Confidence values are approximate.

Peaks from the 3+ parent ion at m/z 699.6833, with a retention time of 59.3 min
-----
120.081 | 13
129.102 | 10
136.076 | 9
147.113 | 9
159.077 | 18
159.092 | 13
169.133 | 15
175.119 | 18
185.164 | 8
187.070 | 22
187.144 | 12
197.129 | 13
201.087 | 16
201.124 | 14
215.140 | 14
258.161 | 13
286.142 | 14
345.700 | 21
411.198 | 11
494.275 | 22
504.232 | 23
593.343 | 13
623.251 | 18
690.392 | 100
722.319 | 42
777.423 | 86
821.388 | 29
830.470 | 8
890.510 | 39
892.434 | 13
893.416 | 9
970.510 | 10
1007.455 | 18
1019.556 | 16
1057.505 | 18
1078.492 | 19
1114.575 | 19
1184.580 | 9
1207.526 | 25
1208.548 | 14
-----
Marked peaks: y1 +R = 175.119; y4 +ATF = 494.275; y5 +V = 593.343; y6 +P = 690.392; y6++ = 345.700; y7 +S = 777.423; y8 +L = 890.510; y9 +E = 1019.556; b6 = 623.251; b7 +V = 722.319; b8 +V = 821.388; b8++ = 411.198; b9 +A = 892.434; b10 +D = 1007.455; b10++ = 504.232; b11 +A = 1078.492; b12 +E = 1207.526; int. AD-CO = 159.077; int. PV-CO = 169.133; int. AD = 187.070; int. PV = 197.129; int. AE = 201.087; int. LS = 201.124; int. VAD = 286.142; immonium F = 120.081
Ranking:
#1 NAGHNEVVADAELSPVATFR | 0.99
Formula: C90H141N27O31
Matched intensity: 78%
Protein's organism: Homo sapiens
Measured neutral mass: 2096.028 Da
Termini: one end was not made by the enzyme
Order not shown by the fragments: N1-E6, A17-F19

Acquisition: The biological material was derived from Homo sapiens. The sample: material: laser-microdissected kidney biopsy tissue (FFPE); clinical group: idiopathic nephrotic syndrome. Proteins were proteolysed with trypsin. The peptide ions were fragmented by HCD; the mass spectrometer was Orbitrap Exploris 480.